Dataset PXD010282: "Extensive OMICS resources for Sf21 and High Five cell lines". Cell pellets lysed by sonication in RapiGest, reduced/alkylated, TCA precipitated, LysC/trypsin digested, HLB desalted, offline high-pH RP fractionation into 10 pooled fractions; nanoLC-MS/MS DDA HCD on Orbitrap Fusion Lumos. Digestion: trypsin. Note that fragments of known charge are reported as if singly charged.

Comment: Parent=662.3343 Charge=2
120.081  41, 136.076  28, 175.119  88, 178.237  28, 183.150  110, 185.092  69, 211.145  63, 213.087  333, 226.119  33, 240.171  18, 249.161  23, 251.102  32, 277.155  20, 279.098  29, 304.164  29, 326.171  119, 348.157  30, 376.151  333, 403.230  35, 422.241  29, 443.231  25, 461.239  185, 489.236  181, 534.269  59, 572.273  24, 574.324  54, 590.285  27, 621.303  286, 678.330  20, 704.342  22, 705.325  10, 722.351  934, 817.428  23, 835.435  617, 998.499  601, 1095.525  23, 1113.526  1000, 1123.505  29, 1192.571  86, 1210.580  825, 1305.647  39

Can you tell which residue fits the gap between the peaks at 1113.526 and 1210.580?
With a residue mass of 97.053, proline (P) matches the gap of 97.054.

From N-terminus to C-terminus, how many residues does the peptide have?
It contains 11 residues.

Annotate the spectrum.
{"y1": 175.119, "y2": 304.164, "y3": 403.230, "y4": 534.269, "y5": 621.303, "y6": 722.351, "y7": 835.435, "y8": 998.499, "y9": 1113.526, "y10": 1210.580, "b2": 211.145, "b3": 326.171, "b4": 489.236, "y6-H2O": 704.342, "y6-NH3": 705.325, "y7-H2O": 817.428, "y9-H2O": 1095.525, "y10-H2O": 1192.571, "a2": 183.150, "a4": 461.239, "int(PD-CO)": 185.092, "int(PD)": 213.087, "int(YL-CO)": 249.161, "int(DY-CO)": 251.102, "int(YL)": 277.155, "int(DY)": 279.098, "int(PDY)": 376.151, "int(PDYLT)": 590.285, "Imm-Y": 136.076}

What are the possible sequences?
LPDYLTSMVER
Probability: 98%
Could also be: none

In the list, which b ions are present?
b2, b3 and b4.

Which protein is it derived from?
THO complex subunit 1 (LOC113497534, A0A7E5VXS5, Trichoplusia ni), residues 516 to 526.

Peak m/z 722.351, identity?
mz=722.351; ion=y6; description=the last 6 residues (TSMVER), charge 1+